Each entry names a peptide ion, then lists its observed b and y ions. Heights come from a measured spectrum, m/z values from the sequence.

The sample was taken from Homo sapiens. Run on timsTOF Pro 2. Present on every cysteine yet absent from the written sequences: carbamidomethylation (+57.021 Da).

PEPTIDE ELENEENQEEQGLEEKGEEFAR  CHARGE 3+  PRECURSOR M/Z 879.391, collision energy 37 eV
{243.134, 71} = b2
{372.177, 41} = b3
{393.224, 37} = y3
{418.717, 36} = y7 2+
{486.219, 38} = b4
{522.267, 48} = y4
{547.759, 10} = y9 2+
{604.301, 29} = y10 2+
{615.262, 35} = b5
{632.812, 74} = y11 2+
{696.841, 36} = y12 2+
{708.331, 20} = y6
{744.305, 27} = b6
{761.363, 59} = y13 2+
{825.884, 100} = y14 2+
{836.426, 42} = y7
{858.348, 27} = b7
{889.913, 45} = y15 2+
{946.935, 23} = y16 2+
{965.469, 27} = y8
{986.406, 49} = b8
{1011.456, 65} = y17 2+
{1075.977, 22} = y18 2+
{1094.511, 9} = y9
{1132.999, 36} = y19 2+
{1197.520, 42} = y20 2+
{1244.491, 45} = b10
{1254.062, 11} = y21 2+
{1264.617, 10} = y11
{1521.718, 56} = y13

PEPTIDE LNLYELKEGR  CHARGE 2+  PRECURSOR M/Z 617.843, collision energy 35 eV
{489.278, 20} = y4
{602.362, 53} = y5
{731.405, 78} = y6
{894.468, 49} = y7
{1007.552, 100} = y8
{1121.595, 22} = y9

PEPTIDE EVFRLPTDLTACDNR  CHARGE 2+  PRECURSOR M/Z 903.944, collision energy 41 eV
{289.162, 64} = y2
{404.189, 100} = y3
{532.288, 95} = b4
{564.219, 11} = y4
{645.372, 22} = b5
{843.472, 37} = b7
{849.388, 47} = y7
{958.499, 55} = b8
{1162.516, 48} = y10
{1518.726, 26} = b13

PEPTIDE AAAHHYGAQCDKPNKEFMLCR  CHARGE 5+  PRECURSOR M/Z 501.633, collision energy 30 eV
{335.150, 15} = y2
{351.178, 12} = b4
{354.664, 28} = b7 2+
{448.234, 36} = y3
{488.236, 23} = b5
{492.244, 24} = y7 2+
{549.265, 19} = y8 2+
{579.274, 14} = y4
{591.741, 14} = b11 2+
{597.792, 9} = y9 2+
{655.788, 25} = b12 2+
{661.839, 11} = y10 2+
{708.321, 32} = b7
{726.343, 100} = y5
{779.358, 11} = b8
{855.385, 16} = y6
{907.417, 4} = b9
{983.480, 25} = y7
{1097.523, 4} = y8
{1194.576, 5} = y9
{1322.671, 5} = y10
{1437.698, 26} = y11

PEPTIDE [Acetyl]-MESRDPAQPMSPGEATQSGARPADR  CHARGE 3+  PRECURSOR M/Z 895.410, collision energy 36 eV
{458.236, 32} = y4
{661.261, 100} = b5
{829.351, 67} = b7
{829.427, 71} = y8
{864.372, 96} = b16 2+
{1069.998, 29} = y21 2+
{1256.086, 48} = y24 2+

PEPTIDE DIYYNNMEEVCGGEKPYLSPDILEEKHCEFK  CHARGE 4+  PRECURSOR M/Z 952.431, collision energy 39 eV
{392.182, 71} = b3
{583.254, 63} = y4
{669.288, 32} = b5
{720.313, 53} = y5
{914.371, 61} = b7
{1188.581, 29} = y20 2+
{1268.596, 100} = y21 2+
{1382.651, 53} = y23 2+
{1544.741, 29} = y12

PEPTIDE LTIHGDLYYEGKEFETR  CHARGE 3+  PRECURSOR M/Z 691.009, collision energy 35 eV
{276.167, 39} = y2
{405.209, 41} = y3
{405.211, 34} = y6 2+
{433.722, 16} = y7 2+
{465.282, 16} = b4
{498.243, 30} = y8 2+
{522.303, 7} = b5
{552.278, 77} = y4
{579.775, 48} = y9 2+
{603.295, 7} = b10 2+
{637.330, 18} = b6
{661.307, 6} = y10 2+
{681.320, 100} = y5
{717.849, 38} = y11 2+
{750.414, 51} = b7
{775.362, 15} = y12 2+
{803.873, 7} = y13 2+
{809.415, 34} = y6
{866.437, 32} = y7
{872.402, 7} = y14 2+
{898.430, 8} = b15 2+
{913.478, 43} = b8
{928.944, 15} = y15 2+
{979.468, 43} = y16 2+
{995.479, 55} = y8
{1076.541, 14} = b9
{1158.543, 35} = y9
{1205.584, 13} = b10
{1262.605, 19} = b11
{1321.606, 13} = y10
{1390.700, 15} = b12
{1434.690, 6} = y11
{1549.717, 13} = y12
{1606.738, 7} = y13

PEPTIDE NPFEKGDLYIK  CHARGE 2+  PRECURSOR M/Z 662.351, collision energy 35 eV
{359.171, 74} = b3
{488.214, 71} = b4
{536.344, 100} = y4
{651.371, 84} = y5
{708.393, 67} = y6
{836.488, 11} = y7
{965.530, 13} = y8
{1064.505, 27} = b9
{1209.651, 12} = y10

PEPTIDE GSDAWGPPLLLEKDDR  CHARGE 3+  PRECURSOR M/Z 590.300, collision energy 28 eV
{260.088, 64} = b3
{405.173, 8} = y3
{517.204, 42} = b5
{533.268, 24} = y4
{549.811, 10} = y9 2+
{598.338, 71} = y10 2+
{626.848, 100} = y11 2+
{662.310, 48} = y5
{719.888, 38} = y12 2+
{755.407, 31} = y13 2+
{775.394, 29} = y6
{812.920, 19} = y14 2+
{888.479, 49} = y7
{1001.563, 8} = y8
{1098.615, 18} = y9
{1195.668, 34} = y10

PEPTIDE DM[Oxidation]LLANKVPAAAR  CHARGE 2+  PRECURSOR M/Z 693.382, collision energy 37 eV
{263.070, 36} = b2
{376.154, 36} = b3
{388.230, 8} = y4
{485.283, 100} = y5
{489.238, 19} = b4
{560.275, 58} = b5
{584.352, 58} = y6
{712.446, 30} = y7
{826.489, 38} = y8
{897.526, 42} = y9
{901.481, 27} = b8
{1010.611, 22} = y10
{1123.695, 44} = y11

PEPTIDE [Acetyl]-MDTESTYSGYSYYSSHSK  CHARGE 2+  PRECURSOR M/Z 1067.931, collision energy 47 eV
{519.176, 50} = b4
{606.208, 100} = b5
{707.255, 18} = b6
{1178.511, 43} = y10
{1265.543, 43} = y11